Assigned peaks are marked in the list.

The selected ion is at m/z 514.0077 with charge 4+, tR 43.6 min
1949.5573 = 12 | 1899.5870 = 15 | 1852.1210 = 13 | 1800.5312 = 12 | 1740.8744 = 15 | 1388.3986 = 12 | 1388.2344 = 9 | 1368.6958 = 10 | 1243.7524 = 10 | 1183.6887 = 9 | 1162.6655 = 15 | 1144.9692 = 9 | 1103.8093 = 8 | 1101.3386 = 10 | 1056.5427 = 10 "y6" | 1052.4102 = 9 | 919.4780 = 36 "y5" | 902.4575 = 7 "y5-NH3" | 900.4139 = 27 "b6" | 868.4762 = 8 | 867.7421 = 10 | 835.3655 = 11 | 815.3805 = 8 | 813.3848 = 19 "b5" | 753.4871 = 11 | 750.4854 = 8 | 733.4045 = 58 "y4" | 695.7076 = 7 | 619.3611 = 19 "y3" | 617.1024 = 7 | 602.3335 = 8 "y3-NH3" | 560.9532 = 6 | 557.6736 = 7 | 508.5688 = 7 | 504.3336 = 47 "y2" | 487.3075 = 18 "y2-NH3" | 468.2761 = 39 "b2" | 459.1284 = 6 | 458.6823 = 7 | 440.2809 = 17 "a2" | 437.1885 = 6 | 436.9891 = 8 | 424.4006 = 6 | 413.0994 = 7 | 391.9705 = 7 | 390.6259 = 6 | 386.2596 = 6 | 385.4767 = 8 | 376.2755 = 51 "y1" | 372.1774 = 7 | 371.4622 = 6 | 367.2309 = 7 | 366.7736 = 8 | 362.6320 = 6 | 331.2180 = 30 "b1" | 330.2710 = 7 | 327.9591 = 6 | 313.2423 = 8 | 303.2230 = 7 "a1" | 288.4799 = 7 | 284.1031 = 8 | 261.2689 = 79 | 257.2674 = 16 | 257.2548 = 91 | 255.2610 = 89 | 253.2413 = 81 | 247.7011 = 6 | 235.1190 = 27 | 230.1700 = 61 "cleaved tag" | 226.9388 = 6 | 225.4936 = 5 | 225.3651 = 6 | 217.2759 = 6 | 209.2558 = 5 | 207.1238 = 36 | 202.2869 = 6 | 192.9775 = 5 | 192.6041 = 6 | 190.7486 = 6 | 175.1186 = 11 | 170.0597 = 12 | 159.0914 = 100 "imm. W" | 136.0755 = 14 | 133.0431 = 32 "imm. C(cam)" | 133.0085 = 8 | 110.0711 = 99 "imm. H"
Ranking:
1. (+229.16)-THC(+57.02)NASPHWNDQK(+229.16) (confident, 99%)
Mods: a TMT 6/10/11-plex tag on the N-terminus, carbamidomethylation on C3 and a TMT 6/10/11-plex tag on K13
Mass error: +0.8 ppm
Intensity explained: 43%
Cleavages seen: 10 of 12
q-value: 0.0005
Source protein: Golgi apparatus protein 1 (MGAL_10B091160, A0A8B6HJY5)
Residues: 575-587
Protein's organism: Mytilus galloprovincialis
Neutral mass: 2052.002 Da

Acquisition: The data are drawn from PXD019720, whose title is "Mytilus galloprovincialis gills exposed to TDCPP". Sample species: Mytilus galloprovincialis. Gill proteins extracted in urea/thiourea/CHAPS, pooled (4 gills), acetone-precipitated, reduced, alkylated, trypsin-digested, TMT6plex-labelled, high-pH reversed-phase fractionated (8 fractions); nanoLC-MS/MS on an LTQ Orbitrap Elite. Sample details: run type: fraction series; material: gills; mixed conditions: control, solvent control (acetone) and TDCPP 10 µg/L at 7 and 28 days; extract: high pH reversed-phase peptide fraction; fraction: fraction 6. The sample was digested using trypsin. The measurements were made on LTQ Orbitrap Elite.